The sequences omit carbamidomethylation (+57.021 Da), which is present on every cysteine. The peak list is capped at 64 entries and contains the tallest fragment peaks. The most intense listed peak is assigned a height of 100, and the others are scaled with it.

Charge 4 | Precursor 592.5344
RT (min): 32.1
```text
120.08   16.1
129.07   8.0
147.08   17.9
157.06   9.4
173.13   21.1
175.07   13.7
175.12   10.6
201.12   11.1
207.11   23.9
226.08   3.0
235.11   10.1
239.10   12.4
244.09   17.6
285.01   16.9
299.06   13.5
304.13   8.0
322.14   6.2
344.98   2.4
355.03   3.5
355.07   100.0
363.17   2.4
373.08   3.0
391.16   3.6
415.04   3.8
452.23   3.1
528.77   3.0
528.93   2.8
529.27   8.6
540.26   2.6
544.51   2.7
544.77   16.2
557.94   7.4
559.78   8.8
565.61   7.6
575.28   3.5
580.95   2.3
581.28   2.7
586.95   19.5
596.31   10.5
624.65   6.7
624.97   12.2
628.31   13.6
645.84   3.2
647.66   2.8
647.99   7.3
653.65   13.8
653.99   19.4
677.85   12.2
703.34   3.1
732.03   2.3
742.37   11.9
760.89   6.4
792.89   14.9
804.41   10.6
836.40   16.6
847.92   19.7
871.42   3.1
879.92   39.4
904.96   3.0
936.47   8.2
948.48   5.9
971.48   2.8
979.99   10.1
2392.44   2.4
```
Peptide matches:
- SSSFSLSSTEVHM[+15.9949]VRPGYSHR (firm)
Error: +0.5 ppm
Backbone bonds with an ion: 11 of 20
Measured neutral mass: 2366.108 Da
Residues whose order the peaks leave open: S3-F4, M13-H20
Peak labels: y15++ at 879.92, internal-SF-CO at 207.11, internal-SL-CO at 173.13, y15-CH4SO++ at 847.92, y15+++ at 586.95, y17+++ isotope at 653.99, a2 at 147.08, b3-H2O at 244.09, imm(F) at 120.08, y13++ at 792.89, y17+++ at 653.65, b2 at 175.07, y10++ at 628.31, y11++ at 677.85, y12++ at 742.37, internal-SL at 201.12, y1 at 175.12, y10-CH4SO++ at 596.31, internal-SF at 235.11, y17++ at 979.99, b2-H2O at 157.06, y9++ at 559.78, y16++ at 936.47, internal-SSF-H2O at 304.13, y14+++ at 557.94, y16+++ at 624.65, y13-CH4SO++ at 760.89, internal-SSF at 322.14, b4-H2O at 391.16, y11-CH4SO++ at 645.84, y11+++ at 452.23, y13+++ at 528.93

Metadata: In terms of species, the sample is from Homo sapiens. The enzyme used for digestion was trypsin. The technique used to fragment the peptides was HCD.